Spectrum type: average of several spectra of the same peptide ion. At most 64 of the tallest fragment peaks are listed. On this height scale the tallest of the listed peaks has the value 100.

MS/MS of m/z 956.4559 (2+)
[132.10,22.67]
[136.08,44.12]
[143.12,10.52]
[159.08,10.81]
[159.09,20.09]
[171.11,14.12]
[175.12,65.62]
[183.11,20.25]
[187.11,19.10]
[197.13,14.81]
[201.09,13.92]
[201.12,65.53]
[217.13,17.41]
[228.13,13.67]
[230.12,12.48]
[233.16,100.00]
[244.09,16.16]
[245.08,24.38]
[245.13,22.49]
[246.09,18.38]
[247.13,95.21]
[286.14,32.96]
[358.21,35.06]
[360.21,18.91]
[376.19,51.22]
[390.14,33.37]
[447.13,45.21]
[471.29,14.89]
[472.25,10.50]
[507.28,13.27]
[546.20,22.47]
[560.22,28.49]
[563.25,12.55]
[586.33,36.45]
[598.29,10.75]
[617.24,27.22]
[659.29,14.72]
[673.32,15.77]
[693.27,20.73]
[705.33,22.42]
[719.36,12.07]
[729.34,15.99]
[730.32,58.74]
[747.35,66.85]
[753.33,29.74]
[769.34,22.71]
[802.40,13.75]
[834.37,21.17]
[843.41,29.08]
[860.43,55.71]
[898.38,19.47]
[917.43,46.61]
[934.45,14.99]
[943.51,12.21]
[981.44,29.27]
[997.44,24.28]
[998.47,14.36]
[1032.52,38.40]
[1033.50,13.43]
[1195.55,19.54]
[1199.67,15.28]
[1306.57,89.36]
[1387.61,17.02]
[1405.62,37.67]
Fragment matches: y1 = 132.10; y2 = 247.13; y3 = 360.21; y4 = 507.28; b4 = 390.14; b7 = 747.35; b8 = 860.43; b12 = 1306.57; b13 = 1405.62; b6-NH3 = 617.24; b7-H2O = 729.34; b7-NH3 = 730.32; b8-NH3 = 843.41; b13-H2O = 1387.61; a7 = 719.36; int(PFL) = 358.21; int(FID) = 376.19; int(DSED) = 447.13; int(PFLL) = 471.29; int(NPFL) = 472.25; int(PFLLD) = 586.33
Peptide call: SGMNPFLLDSEDVFIDL
Reliability: 0.99
Modified residues: none; Formula: C86H130N18O29S; Matched intensity: 43%; Bonds covered: 8 of 16; Organism: Escherichia coli

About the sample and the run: The origin of the sample is Escherichia coli. These are HCD spectra.